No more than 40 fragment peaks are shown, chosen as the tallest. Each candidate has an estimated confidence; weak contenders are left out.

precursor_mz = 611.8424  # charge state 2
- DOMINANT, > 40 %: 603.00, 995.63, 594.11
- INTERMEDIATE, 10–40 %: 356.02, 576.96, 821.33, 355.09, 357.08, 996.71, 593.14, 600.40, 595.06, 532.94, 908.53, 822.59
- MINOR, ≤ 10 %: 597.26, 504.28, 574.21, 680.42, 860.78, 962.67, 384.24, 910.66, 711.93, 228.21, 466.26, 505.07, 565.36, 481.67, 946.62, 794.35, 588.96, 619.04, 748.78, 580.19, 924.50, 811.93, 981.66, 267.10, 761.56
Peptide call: VQSSPNLLAAGR(+10)
P(correct): 99%
Calculated monoisotopic mass: 1221.6705 Da | Error: -0.2 ppm | Intensity explained: 37% | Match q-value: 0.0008 | Observed mass: 1221.670 Da | Order not shown by the fragments: V1-Q2, S4-A9, G11-R12
Peak labels: 228.21: b2, 384.24: y4 or b4-H2O, 603.00: precursor-H2O^2+, 908.53: y9, 910.66: b9, 981.66: b10, 995.63: y10, 996.71: y10 13C

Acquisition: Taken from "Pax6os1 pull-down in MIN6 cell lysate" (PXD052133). Sample species: Mus musculus. Sample details: strain: MIN6; material: cell lysate; treatment: RNA pull-down; bait: Pax6os1 (heavy) mixed with Slc16a1 3' UTR control (light). Enzyme: trypsin. Mass spectrometer Orbitrap Fusion, fragmentation CID. Fragments were measured at unit resolution, so match them within 0.5 m/z.